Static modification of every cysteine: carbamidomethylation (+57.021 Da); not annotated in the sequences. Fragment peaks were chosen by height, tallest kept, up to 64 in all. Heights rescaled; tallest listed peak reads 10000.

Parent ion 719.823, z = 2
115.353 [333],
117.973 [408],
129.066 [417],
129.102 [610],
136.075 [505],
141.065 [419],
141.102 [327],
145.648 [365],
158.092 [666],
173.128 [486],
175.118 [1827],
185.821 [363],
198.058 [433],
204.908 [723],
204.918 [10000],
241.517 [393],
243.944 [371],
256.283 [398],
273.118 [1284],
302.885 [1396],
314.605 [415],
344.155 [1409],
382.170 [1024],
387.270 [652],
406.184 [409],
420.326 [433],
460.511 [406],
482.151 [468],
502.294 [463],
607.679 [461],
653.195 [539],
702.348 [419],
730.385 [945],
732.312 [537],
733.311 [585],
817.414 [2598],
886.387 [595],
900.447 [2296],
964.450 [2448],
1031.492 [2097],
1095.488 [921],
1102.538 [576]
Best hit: ASNAMM[+15.9949]SNNDLVR
Match confidence: 0.98
Not ruled out: none in contention
Modified residues: oxidation on M6
Formula: C55H95N19O22S2
Calculated monoisotopic mass: 1437.6340 Da
Explained intensity: 42%
Bonds covered: 8 of 12
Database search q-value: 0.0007
Protein: Tropomodulin-1 (Tmod1, P49813)
Residues: 328-340
Taxon: Mus musculus
Precursor neutral mass: 1437.631 Da
Identified fragments: 817.41 [y7], 964.45 [y8], 900.45 [y8-CH4SO], 1031.49 [y9-CH4SO], 175.12 [y1], 344.16 [b4], 273.12 [b3], 730.39 [y6], 1095.49 [y9], 158.09 [y1-NH3], 387.27 [y3], 502.29 [y4], 141.07 [b2-H2O]

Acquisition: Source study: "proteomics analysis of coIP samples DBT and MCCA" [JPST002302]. The biological source of the sample is Mus musculus. Conditions of this sample: treatment: anti-MCCA antibody pull-down. The digesting enzyme was trypsin. Fragmentation was carried out by HCD, with Q Exactive as the instrument.